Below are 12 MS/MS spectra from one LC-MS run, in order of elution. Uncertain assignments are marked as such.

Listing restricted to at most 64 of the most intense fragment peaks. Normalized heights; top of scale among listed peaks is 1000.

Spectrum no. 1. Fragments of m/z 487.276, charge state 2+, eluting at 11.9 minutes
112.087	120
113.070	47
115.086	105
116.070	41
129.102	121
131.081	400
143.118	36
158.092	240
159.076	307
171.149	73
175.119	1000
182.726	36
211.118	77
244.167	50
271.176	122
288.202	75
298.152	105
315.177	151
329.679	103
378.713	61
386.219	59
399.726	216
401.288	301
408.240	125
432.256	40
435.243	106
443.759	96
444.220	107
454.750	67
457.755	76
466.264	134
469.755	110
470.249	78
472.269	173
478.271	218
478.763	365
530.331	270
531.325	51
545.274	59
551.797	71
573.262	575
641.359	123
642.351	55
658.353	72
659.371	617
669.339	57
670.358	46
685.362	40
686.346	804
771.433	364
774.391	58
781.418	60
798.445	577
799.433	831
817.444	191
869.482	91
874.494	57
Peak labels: y1 +R (175.119), y2 +L (288.202), y3 +L (401.288), y4 +E (530.331), y5 +E (659.371), y6++ +R (408.240), y7++ +A (443.759), b2 +SA (159.076), b3 +R (315.177), b4 +E (444.220), b5 +E (573.262), b6 +L (686.346), b7 +L (799.433), y1-NH3 (158.092), y2-NH3 (271.176), y5-H2O (641.359), y5-NH3 (642.351), y6-NH3 (798.445), y6-NH3++ (399.726), y7-NH3 (869.482), y7-NH3++ (435.243), b3-NH3 (298.152), b7-H2O (781.418), a2 (131.081), a6 (658.353), a7 (771.433), parent-H2O++ (478.271), parent-NH3++ (478.763), imm. R-NH3 (112.087)
Proposed peptide: SAREELLR - 0.99
Protein: Chromosome partition protein Smc (Amuc_0706, B2UQ08)

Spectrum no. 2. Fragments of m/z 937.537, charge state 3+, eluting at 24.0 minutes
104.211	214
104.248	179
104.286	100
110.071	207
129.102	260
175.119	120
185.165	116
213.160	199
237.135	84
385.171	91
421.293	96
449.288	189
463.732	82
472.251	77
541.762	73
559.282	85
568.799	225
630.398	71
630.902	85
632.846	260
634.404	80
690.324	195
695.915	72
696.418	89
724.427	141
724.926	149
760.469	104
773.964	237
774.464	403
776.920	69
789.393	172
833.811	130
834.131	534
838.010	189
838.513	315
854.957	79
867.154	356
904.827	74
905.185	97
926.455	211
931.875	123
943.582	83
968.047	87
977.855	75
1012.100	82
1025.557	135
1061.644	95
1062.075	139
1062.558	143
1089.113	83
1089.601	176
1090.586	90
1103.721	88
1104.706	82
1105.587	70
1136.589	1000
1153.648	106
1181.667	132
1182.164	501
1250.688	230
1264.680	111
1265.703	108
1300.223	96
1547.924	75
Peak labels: y1 +R (175.119), y4 +PAE (472.251), y5 +S (559.282), y6 +M (690.324), y7 +V (789.393), y8 +H (926.455), y8++ (463.732), y10 +PI (1136.589), y10++ (568.799), y11 +K (1264.680), y11++ (632.846), y20++ (1089.113), y22++ +GK (1181.667), b2 +VI (213.160), b4 +VH (449.288), b6 +GK (634.404), b12++ (630.398), b13++ +M (695.915), b14++ +G (724.427), b15++ +V (773.964), b16++ +K (838.010), a2 (185.165), a4 (421.293), internal-VH (237.135), internal-SPAE (385.171), imm. H (110.071), b12++ 13C (630.902), b13++ 13C (696.418), b14++ 13C (724.926), b15++ 13C (774.464), b16++ 13C (838.513)
Proposed peptide: VIVHGKKDLIGVMGVKPIHVMSPAER - 0.99
Protein: Peptidase M42 family protein (Amuc_0867, B2UQG5)

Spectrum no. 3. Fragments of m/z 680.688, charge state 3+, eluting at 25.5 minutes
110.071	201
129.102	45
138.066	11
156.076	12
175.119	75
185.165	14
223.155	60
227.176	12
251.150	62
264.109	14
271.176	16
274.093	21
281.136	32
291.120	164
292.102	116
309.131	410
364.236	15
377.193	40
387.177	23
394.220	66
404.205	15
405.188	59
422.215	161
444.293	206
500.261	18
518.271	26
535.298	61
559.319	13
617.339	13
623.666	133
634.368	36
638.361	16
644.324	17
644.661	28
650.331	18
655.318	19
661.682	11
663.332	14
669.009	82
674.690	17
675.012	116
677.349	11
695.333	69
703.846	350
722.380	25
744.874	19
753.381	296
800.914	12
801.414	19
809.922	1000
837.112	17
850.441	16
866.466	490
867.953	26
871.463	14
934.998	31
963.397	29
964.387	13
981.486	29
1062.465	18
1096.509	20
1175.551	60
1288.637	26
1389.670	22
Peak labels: y1 +R (175.119), y4 +GVL (444.293), y5 +D (559.319), y6 +Y (722.380), y7 +Q (850.441), y8 +M (981.486), y9 +D (1096.509), y11++ +GR (655.318), y12++ +P (703.846), y13++ +V (753.381), y14++ +I (809.922), y15++ +I (866.466), y16++ +H (934.998), y16+++ (623.666), y17+++ +N (661.682), b3 +GNH (309.131), b4 +I (422.215), b5 +I (535.298), b6 +V (634.368), y2-NH3 (271.176), y12-NH3 (1389.670), y12-NH3++ (695.333), y13-NH3++ (744.874), y14-H2O++ (800.914), y14-NH3++ (801.414), b3-H2O (291.120), b3-NH3 (292.102), b4-H2O (404.205), b4-NH3 (405.188), b5-NH3 (518.271), b6-NH3 (617.339), a3 (281.136), a4 (394.220), parent-H2O+++ (674.690), parent-NH3+++ (675.012), internal-HI-CO (223.155), internal-II (227.176), internal-HI (251.150), internal-HII (364.236), imm. H (110.071)
Proposed peptide: GNHIIVPGRDMQYDGVLR - 0.99
Protein: Uncharacterized protein (Amuc_0138, B2ULT8)

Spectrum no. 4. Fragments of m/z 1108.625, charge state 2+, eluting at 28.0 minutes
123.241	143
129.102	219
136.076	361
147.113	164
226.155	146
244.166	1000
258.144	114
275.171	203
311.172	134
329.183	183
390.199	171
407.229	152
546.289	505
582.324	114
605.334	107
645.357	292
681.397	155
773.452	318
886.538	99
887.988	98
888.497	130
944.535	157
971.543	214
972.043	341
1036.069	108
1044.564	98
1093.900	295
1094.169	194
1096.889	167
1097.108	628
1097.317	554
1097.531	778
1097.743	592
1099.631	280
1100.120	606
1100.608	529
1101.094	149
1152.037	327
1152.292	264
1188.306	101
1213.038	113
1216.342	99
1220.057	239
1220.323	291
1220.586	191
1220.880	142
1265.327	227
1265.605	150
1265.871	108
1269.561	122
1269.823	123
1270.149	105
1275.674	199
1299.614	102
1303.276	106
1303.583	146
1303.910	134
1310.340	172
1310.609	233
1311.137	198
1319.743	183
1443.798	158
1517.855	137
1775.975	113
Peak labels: y1 +K (147.113), y2 +Q (275.171), y3 +D (390.199), y5 +GV (546.289), y6 +V (645.357), y7 +K (773.452), y8 +I (886.538), y14 (1517.855), y17++ +GTV (887.988), y18++ +L (944.535), b4 (329.183), b15 (1443.798), b20++ (971.543), y1-H2O (129.102), y2-NH3 (258.144), b4-H2O (311.172), b7-H2O (582.324), b8-H2O (681.397), parent-NH3++ (1100.120), y17++ 13C (888.497), b20++ 13C (972.043)
Proposed peptide: GGTILGTVNKGNFAIKVGVDQK - 0.90
Protein: ATP-dependent 6-phosphofructokinase (pfkA, B2UL30)

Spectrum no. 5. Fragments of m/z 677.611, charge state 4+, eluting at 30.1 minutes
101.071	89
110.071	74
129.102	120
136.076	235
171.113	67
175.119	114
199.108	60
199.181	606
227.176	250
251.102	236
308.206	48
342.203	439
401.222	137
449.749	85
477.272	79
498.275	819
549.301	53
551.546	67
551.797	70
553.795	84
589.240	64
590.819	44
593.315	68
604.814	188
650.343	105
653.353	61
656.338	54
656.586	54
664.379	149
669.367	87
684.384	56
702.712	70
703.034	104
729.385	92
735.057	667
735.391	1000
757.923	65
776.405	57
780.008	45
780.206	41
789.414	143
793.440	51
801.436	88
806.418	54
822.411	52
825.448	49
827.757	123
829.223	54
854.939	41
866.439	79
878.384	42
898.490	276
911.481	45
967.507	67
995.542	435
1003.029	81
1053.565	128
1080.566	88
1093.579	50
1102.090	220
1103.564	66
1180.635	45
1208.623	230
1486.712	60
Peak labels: y1 +R (175.119), y6 (664.379), y7 +H (801.436), y7++ (401.222), y8 +P (898.490), y8++ (449.749), y9 +P (995.542), y9++ (498.275), y18++ (967.507), y19++ +A (1003.029), y20++ +T (1053.565), y20+++ (702.712), y21++ +P (1102.090), y21+++ (735.057), y22+++ +Y (789.414), y23+++ +D (827.757), b2 +LL (227.176), b3 +D (342.203), y10-NH3++ (553.795), b23-H2O++ (1208.623), a2 (199.181), internal-GL (171.113), internal-PT (199.108), imm. Q (101.071), imm. H (110.071), imm. Y (136.076), y21+++ 13C (735.391)
Proposed peptide: LLDYPTANIRPGCGLQPPHGVYAVR - 0.90
Protein: Riboflavin biosynthesis protein (Amuc_0748, B2UQ49)

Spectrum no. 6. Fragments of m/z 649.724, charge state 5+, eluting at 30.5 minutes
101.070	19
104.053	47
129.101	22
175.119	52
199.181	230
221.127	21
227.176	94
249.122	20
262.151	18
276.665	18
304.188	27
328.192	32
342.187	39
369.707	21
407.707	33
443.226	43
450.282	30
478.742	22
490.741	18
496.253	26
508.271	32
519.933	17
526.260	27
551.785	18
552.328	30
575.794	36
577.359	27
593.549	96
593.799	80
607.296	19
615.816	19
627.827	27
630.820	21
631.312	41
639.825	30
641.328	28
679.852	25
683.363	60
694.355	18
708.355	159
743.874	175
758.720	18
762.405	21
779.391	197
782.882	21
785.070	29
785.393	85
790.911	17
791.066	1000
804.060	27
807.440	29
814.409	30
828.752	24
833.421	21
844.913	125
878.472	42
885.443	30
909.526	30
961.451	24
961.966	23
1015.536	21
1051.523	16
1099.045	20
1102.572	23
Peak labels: y1 +R (175.119), y2 +S (262.151), y8++ (490.741), y9 +A (1051.523), y9++ (526.260), y10++ +V (575.794), y11++ +Q (639.825), y11-H2O++ (630.820), y11-NH3++ (631.312), imm. Q (101.070)
Proposed peptide: GNTFAQIKTEDKDGYNAIQVAFDAQKESR - 0.90
Protein: Large ribosomal subunit protein uL3 (rplC, B2UMU0)
Likely co-fragmented peptide: LLPLRNAMMAAGQQSHALEDFKR (4+, m/z 650.09): b2 (227.176), y3 (450.282), y5 (694.355), y6 (807.440), y7 (878.472), y8 (1015.536)

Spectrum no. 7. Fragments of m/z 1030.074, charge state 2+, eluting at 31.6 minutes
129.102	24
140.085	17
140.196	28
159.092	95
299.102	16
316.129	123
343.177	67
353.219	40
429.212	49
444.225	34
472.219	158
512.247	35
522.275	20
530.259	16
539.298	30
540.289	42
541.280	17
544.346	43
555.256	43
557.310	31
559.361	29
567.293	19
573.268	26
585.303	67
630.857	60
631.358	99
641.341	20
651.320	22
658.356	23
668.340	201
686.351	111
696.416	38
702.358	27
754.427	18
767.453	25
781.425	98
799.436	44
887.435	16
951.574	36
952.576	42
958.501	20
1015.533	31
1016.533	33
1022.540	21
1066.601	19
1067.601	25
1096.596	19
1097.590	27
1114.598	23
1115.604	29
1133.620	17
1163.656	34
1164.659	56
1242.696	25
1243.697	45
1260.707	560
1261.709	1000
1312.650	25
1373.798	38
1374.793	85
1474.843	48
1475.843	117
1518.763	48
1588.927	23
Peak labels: y5 (559.361), y6 +H (696.416), y7 +A (767.453), y9 +AL (951.574), y10 +D (1066.601), y11 +P (1163.656), y12 +P (1260.707), y12++ (630.857), y13 +L (1373.798), y14 +T (1474.843), b3 +GVW (343.177), b4 +E (472.219), b5 +I (585.303), b6 +T (686.351), b7 +L (799.436), y12-H2O (1242.696), b5-H2O (567.293), b6-H2O (668.340), b7-H2O (781.425), a2 (129.102), a4 (444.225), a5 (557.310), a6 (658.356), internal-WE (316.129), internal-WEI (429.212), internal-WEIT (530.259), imm. W (159.092), y9 13C (952.576), y10 13C (1067.601)
Proposed peptide: GVWEITLPPDALAHGQKVK - 0.99
Protein: 1,4-alpha-glucan branching enzyme (Amuc_1751, B2UML3)

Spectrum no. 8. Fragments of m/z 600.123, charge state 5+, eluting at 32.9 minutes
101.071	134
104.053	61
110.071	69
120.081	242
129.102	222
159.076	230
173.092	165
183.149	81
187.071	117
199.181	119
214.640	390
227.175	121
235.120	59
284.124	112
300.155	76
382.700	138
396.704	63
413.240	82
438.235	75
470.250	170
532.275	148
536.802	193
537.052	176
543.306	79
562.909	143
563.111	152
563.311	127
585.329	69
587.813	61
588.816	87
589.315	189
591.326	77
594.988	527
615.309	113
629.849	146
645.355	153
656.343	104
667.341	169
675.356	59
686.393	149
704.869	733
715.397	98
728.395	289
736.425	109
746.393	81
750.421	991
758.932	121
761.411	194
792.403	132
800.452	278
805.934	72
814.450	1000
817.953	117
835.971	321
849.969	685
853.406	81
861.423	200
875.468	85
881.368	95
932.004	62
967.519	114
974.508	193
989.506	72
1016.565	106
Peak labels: y11++ (587.813), y12++ +H (656.343), y13++ +P (704.869), y13+++ (470.250), y14++ +L (761.411), y15++ +I (817.953), y17++ +DL (932.004), y18++ +A (967.519), y18+++ (645.355), y20+++ +PI (715.397), y27^5 (562.909), b2 +DA (187.071), b3 +P (284.124), b9 (853.406), b11++ +PI (532.275), y1-H2O (129.102), y3-NH3++ (173.092), a2 (159.076), internal-IAD (300.155), internal-IADL (413.240), imm. H (110.071), y27^5 13C (563.111), y27^5 13C2 (563.311)
Proposed peptide: DAPGEKPSAPIADLILPHLGANTREANTK - 0.90
Protein: D-3-phosphoglycerate dehydrogenase (Amuc_0705, B2UQ07)

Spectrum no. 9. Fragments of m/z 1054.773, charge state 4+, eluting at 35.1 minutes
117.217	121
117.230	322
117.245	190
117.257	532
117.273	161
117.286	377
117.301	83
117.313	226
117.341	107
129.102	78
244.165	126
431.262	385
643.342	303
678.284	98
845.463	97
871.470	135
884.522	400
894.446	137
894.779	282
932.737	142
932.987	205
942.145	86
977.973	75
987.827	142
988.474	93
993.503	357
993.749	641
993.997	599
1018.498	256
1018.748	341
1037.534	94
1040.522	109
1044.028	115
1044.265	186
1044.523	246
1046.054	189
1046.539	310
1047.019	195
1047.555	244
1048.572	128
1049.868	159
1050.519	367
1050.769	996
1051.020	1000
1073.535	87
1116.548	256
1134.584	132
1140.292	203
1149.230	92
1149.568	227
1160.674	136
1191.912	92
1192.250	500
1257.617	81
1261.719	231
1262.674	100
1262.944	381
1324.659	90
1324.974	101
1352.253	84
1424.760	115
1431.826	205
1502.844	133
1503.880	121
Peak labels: y4 (431.262), y6 +PD (643.342), b23+++ (894.446), b30+++ (1149.230), b31+++ +Q (1191.912), y1-H2O (129.102), y20-NH3++ (1116.548), parent-NH3++++ (1050.519), b23+++ 13C (894.779), parent-NH3++++ 13C (1050.769), parent-NH3++++ 13C2 (1051.020), b30+++ 13C (1149.568)
Proposed peptide: MDQDRILYRGEAFTLTGNSLRQDAAHWAEVQPDGQVK - 0.60

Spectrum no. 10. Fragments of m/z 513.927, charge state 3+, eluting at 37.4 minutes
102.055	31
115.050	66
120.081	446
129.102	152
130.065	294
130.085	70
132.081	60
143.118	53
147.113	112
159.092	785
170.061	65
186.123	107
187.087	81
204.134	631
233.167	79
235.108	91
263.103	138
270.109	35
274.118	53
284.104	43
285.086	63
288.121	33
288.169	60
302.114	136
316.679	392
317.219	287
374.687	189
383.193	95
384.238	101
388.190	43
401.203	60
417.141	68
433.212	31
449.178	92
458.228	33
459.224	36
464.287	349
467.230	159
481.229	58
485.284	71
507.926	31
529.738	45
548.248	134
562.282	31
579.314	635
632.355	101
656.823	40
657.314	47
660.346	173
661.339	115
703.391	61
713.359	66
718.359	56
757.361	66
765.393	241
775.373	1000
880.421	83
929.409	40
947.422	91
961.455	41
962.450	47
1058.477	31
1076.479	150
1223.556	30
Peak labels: y1 +K (147.113), y2 +G (204.134), y3 +I (317.219), y4 +F (464.287), y5 +D (579.314), y6 +W (765.393), y7 +D (880.421), y10++ +REF (656.823), y11++ +I (713.359), b2 +GG (115.050), b4 +IR (384.238), b6 +EF (660.346), b7 +D (775.373), b7++ (388.190), b8 +W (961.455), b8++ (481.229), b9 +D (1076.479), b10 +F (1223.556), y1-H2O (129.102), y1-NH3 (130.085), y2-H2O (186.123), y5-NH3 (562.282), y6-NH3++ (374.687), b7-H2O (757.361), b9-H2O (1058.477), b9-H2O++ (529.738), a6 (632.355), parent-H2O+++ (507.926), internal-FD-CO (235.108), internal-FD (263.103), internal-DW-CO (274.118), internal-DW (302.114), internal-DWD (417.141), internal-REFD (548.248), imm. E (102.055), imm. F (120.081), imm. W (159.092)
Proposed peptide: GGIREFDWDFIGK - 0.99
Protein: ROK family protein (Amuc_0590, B2UPF0)

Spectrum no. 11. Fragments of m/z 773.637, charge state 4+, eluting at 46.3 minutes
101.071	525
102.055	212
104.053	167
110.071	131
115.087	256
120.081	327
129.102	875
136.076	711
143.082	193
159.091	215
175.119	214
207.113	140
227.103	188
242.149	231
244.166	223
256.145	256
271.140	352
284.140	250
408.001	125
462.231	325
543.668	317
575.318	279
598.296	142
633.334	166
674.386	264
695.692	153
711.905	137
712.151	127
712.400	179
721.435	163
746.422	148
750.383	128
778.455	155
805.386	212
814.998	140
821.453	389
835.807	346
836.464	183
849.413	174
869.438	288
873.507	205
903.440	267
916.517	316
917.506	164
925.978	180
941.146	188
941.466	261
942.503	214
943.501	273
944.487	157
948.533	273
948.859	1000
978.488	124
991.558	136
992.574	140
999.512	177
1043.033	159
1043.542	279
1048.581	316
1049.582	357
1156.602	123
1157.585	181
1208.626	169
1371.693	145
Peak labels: y2 +PK (244.166), y5 +QNF (633.334), y6 +I (746.422), y8 +GL (916.517), y10 +YE (1208.626), y11 +Y (1371.693), y23+++ (903.440), y24+++ +I (941.146), b2 +AA (143.082), b3 +Q (271.140), y1-H2O (129.102), a2 (115.087), imm. Q (101.071), imm. E (102.055), imm. M (104.053), imm. F (120.081), imm. Y (136.076)
Proposed peptide: AAQIYAGRQDMANMAKYYEGLIQNFPK - 0.90
Protein: Tetratricopeptide TPR_2 repeat protein (Amuc_1240, B2URI0)

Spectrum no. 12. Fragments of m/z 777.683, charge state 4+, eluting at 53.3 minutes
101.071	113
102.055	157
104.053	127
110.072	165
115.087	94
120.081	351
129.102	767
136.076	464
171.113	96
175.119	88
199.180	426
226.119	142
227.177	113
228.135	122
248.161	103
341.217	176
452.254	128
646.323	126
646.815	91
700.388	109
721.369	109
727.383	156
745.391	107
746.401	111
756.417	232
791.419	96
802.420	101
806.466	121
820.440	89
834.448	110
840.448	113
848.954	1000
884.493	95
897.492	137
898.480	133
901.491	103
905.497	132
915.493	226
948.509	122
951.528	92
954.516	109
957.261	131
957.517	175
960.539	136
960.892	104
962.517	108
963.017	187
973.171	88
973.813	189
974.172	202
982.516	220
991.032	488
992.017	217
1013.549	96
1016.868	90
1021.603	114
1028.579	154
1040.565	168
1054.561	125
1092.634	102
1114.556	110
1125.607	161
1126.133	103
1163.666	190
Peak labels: y2 +TK (248.161), y4 +GF (452.254), y8 (806.466), y10 +SK (1021.603), y11 +A (1092.634), y12 +A (1163.666), y15++ +ANY (756.417), y16++ +Q (820.440), y17++ +G (848.954), y18++ +I (905.497), y19++ +N (962.517), y20++ +G (991.032), y21++ +V (1040.565), y23++ +GL (1125.607), b2 +II (227.177), b3 +N (341.217), b6 +MSS (646.323), b7 +V (745.391), b9 +IG (915.493), b10 +L (1028.579), y1-H2O (129.102), y17-NH3++ (840.448), y20-NH3++ (982.516), b7-H2O (727.383), b9-H2O (897.492), b9-NH3 (898.480), a2 (199.180), internal-IG (171.113), internal-IN (228.135), imm. Q (101.071), imm. M (104.053), imm. F (120.081), imm. Y (136.076), y19++ 13C (963.017)
Proposed peptide: IINMSSVIGLVGNIGQANYAASKAGLIGFTK - 0.99
Protein: 3-oxoacyl-[acyl-carrier-protein] reductase (Amuc_0994, B2UQT7)

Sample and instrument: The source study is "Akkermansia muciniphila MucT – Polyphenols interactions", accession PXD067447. Species sampled: Akkermansia muciniphila ATCC BAA-835. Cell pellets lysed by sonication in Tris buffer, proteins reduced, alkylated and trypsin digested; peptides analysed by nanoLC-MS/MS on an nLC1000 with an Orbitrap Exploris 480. Peptides were generated by digestion with trypsin. MS instrument: Orbitrap Exploris 480 | fragmentation: HCD.